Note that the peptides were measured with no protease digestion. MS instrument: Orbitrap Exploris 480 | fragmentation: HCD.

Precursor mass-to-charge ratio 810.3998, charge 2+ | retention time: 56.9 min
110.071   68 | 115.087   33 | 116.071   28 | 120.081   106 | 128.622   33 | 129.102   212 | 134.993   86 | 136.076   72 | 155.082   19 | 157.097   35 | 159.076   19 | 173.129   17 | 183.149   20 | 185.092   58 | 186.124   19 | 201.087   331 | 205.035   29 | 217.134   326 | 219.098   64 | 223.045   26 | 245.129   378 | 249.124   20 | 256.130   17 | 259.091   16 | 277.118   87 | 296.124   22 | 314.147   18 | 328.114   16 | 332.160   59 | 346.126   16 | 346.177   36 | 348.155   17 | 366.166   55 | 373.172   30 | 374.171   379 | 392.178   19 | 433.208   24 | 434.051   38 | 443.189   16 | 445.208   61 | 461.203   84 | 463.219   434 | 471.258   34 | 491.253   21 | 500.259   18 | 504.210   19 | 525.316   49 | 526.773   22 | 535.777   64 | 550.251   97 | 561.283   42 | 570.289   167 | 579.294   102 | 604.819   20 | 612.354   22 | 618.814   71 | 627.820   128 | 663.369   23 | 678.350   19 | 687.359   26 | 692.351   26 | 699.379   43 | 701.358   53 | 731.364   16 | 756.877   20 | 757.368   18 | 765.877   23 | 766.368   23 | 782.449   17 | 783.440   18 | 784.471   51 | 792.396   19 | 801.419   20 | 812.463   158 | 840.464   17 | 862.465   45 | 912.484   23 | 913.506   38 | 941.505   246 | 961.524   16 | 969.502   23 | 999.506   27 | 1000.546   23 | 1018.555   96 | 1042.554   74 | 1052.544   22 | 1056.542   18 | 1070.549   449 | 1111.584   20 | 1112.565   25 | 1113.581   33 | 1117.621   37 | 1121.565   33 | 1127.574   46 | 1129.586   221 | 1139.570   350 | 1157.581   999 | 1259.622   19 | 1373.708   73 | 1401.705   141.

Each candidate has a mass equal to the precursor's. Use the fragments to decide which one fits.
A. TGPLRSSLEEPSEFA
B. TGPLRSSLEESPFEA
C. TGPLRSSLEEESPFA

B, peptide TGPLRSSLEESPFEA.

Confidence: very high
Marked peaks: 120.081 imm. F; 155.082 int GP; 157.097 int SP-CO; 159.076 b2; 185.092 int SP; 201.087 y2-H2O; 217.134 int PF-CO; 219.098 y2; 245.129 int PF; 249.124 int FE-CO; 256.130 b3; 259.091 int EE; 277.118 int FE; 328.114 int EES-H2O; 332.160 int SPF; 346.126 int EES; 348.155 y3-H2O; 366.166 y3; 374.171 int PFE; 445.208 y4-H2O; 461.203 int ESPF; 463.219 y4; 471.258 b9²⁺; 525.316 b5; 526.773 b10-H2O²⁺; 535.777 b10²⁺; 550.251 y5; 570.289 b11-H2O²⁺; 579.294 b11²⁺; 618.814 b12-H2O²⁺; 627.820 b12²⁺; 692.351 b13-H2O²⁺; 699.379 b7; 701.358 b13²⁺; 731.364 y13²⁺; 756.877 b14-H2O²⁺; 757.368 b14-NH3²⁺; 765.877 b14²⁺; 784.471 a8; 812.463 b8; 913.506 a9; 941.505 b9; 1042.554 a10; 1052.544 b10-H2O; 1070.549 b10; 1129.586 a11; 1139.570 b11-H2O; 1157.581 b11; 1373.708 a13; 1401.705 b13